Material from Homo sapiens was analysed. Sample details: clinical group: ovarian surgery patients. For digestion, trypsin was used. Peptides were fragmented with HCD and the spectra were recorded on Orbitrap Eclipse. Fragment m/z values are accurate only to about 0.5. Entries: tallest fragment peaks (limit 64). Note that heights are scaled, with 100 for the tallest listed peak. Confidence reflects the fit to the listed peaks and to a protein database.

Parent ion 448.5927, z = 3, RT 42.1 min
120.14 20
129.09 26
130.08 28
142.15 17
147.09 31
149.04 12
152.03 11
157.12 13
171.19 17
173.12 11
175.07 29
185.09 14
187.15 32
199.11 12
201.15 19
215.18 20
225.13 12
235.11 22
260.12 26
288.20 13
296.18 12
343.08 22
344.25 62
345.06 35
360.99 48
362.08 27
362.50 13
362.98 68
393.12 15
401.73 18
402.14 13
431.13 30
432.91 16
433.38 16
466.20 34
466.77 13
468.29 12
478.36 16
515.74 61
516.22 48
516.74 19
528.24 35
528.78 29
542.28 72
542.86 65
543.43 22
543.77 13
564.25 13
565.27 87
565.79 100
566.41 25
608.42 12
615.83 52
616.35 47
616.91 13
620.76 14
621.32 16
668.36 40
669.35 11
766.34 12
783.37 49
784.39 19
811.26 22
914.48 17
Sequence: LTVVEDVTVGRR
Estimated confidence: 99%
Runners-up: -
Mods: none
Theoretical neutral mass: 1342.7569 Da
Cleavages seen: 7 of 11
Source protein: Zinc finger FYVE domain-containing protein 21 (ZFYVE21, Q9BQ24)
Position in protein: 201-212
Observed mass: 1342.756 Da
Order not fixed by the main ion series: V7-R11
Annotated peaks:
  175.07 y1
  187.15 a2
  215.18 b2
  296.18 b3-H2O
  344.25 y6^2
  401.73 y7^2
  466.20 y8^2
  515.74 y9^2
  542.28 b5
  565.79 y10^2
  615.83 y11^2